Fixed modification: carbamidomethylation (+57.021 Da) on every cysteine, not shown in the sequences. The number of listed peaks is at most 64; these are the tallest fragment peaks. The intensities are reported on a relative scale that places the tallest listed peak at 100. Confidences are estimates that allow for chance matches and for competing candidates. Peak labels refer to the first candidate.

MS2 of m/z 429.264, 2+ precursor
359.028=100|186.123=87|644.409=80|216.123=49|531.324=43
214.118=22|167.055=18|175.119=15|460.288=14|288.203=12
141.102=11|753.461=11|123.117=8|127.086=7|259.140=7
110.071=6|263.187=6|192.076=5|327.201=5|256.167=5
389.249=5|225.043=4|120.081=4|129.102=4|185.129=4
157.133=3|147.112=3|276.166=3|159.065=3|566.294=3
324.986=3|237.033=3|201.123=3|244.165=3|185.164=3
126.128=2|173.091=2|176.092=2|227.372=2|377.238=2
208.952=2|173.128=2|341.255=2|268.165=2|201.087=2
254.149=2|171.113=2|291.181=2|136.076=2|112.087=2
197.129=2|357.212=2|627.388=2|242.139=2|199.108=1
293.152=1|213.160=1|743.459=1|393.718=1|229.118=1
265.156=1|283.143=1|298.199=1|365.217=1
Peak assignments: 175.12 y1 +R, 276.17 y2 +T, 389.25 y3 +I, 460.29 y4 +A, 531.32 y5 +A, 644.41 y6 +L, 214.12 b2 +NV, 327.20 b3 +L, 259.14 y2-NH3, 627.39 y6-NH3, 186.12 a2, 157.13 LA-CO internal, 185.13 LA internal, 185.16 VL-CO internal, 213.16 VL internal, 256.17 LAA internal, 357.21 AAIT internal, 112.09 imm R-NH3
Candidate: NVLAAITR
How sure: confident
Calculated mass: 856.5131 Da; Bond coverage: 6 of 7; Protein match: Y+L amino acid transporter 2 (SLC7A6, Q92536); Precursor neutral mass: 856.513 Da

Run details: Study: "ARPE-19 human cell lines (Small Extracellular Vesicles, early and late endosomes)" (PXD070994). The sample was obtained from Homo sapiens. Sample conditions: strain: ARPE-19; material: small extracellular vesicles. Proteolysis: trypsin. Instrument of acquisition: Q Exactive HF.